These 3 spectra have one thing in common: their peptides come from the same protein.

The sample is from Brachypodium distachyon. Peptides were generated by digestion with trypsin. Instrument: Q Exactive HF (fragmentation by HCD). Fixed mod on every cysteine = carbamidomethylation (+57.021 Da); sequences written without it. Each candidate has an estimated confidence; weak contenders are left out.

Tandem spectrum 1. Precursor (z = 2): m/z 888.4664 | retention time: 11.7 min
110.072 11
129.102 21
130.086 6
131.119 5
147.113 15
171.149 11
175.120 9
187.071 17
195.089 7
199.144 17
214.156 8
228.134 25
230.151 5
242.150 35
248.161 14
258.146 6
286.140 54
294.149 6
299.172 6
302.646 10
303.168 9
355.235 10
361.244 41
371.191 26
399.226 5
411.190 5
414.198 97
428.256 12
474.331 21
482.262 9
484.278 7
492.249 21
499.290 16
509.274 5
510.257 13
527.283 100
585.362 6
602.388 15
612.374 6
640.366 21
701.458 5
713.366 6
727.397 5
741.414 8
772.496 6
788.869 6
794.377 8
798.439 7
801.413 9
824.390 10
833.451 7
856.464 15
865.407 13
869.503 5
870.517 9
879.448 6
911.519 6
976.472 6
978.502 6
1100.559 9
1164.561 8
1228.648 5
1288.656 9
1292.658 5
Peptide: LQELKDAIAGGSTPTM[Oxidation]K
Posterior probability: 99%
What each peak is: 286.140 internal-STP, 242.150 b2, 371.191 b3, 129.102 y1-H2O, 492.249 y4, 499.290 internal-QELK, 856.464 prec-CH4SO++, 147.113 y1, 865.407 y9, 801.413 y9-CH4SO, 1100.559 y12-CH4SO, 1164.561 y12, 214.156 a2, 794.377 y8, 484.278 b4, 798.439 b7, 130.086 y1-NH3, 612.374 b5, 294.149 y2, 978.502 y10, 879.448 prec-H2O++, 299.172 internal-IAGG, 911.519 b8, 230.151 y2-CH4SO, 1228.648 y13-CH4SO, 727.397 b6, 1292.658 y13

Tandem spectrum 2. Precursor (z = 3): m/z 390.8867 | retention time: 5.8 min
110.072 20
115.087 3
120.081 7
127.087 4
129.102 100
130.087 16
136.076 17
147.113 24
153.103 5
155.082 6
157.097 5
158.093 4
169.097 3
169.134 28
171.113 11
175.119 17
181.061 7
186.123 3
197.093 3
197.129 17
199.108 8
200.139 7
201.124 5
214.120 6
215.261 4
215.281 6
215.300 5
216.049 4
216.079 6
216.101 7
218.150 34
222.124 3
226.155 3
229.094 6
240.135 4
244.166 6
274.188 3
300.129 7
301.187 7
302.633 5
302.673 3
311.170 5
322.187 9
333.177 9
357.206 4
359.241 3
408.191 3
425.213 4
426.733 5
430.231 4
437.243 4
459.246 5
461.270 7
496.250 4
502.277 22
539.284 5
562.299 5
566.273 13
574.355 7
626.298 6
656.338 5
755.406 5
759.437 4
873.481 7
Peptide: TPVNNALKDAK
Posterior probability: 99%
What each peak is: 129.102 y1-H2O, 218.150 y2, 147.113 y1, 130.087 y1-NH3, 171.113 a2, 333.177 y3, 199.108 b2, 461.270 y4, 300.129 internal-NNA, 873.481 y8, 574.355 y5, 200.139 y2-H2O, 311.170 internal-PVN, 201.124 y2-NH3, 496.250 internal-PVNNA, 425.213 internal-PVNN, 357.206 y10+++, 437.243 y8++, 759.437 y7

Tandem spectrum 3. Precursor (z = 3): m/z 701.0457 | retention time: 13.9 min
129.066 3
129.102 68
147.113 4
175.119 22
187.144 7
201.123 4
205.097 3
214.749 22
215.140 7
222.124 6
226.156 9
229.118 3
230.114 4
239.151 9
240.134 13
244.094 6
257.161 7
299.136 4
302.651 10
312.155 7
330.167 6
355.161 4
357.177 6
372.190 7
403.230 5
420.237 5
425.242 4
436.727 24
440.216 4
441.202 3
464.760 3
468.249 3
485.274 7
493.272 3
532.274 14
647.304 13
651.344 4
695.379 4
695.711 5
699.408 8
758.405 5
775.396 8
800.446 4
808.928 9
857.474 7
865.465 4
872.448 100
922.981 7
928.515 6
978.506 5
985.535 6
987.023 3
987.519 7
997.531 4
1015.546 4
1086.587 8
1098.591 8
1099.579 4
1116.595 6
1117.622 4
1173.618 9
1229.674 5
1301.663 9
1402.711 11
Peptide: KQDITITGASTLPKDEVER
Posterior probability: 99%
What each peak is: 872.448 y7, 436.727 y7++, 175.119 y1, 532.274 y4, 647.304 y5, 240.134 b2-NH3, 1402.711 y13, 1173.618 y10, 239.151 b2-H2O, 808.928 y15++, 226.156 internal-PK, 1301.663 y12, 699.408 b6, 1098.591 b11-H2O, 775.396 y6, 1086.587 y9, 485.274 b4, 312.155 internal-DIT-H2O, 372.190 b3, 257.161 b2, 922.981 y17++, 187.144 internal-IT-CO, 857.474 b8, 987.519 y18++ isotope, 215.140 internal-IT, 928.515 b9, 1116.595 b11, 330.167 internal-DIT, 985.535 y8, 244.094 internal-QD, 357.177 internal-QDI, 695.711 prec-NH3+++ isotope, 758.405 y14++, 403.230 y3, 1229.674 b12, 978.506 y18-NH3++, 420.237 b8-H2O++, 1099.579 b11-NH3, 865.465 y16++, 1015.546 b10, 800.446 b7, 355.161 b3-NH3, 695.379 prec-NH3+++, 201.123 internal-DI-CO, 651.344 y12++, 997.531 b10-H2O, 230.114 internal-TGA, 229.118 internal-DI, 468.249 b4-NH3, 464.760 b9++, 129.066 internal-GA, 987.023 y18++, 493.272 y8++

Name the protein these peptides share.
Uncharacterized protein (LOC100842588, I1ITD0).

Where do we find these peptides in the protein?
TPVNNALKDAK (361-371), KQDITITGASTLPKDEVER (539-557), LQELKDAIAGGSTPTMK (612-628).

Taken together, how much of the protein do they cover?
7% of the sequence (47 out of 688 residues).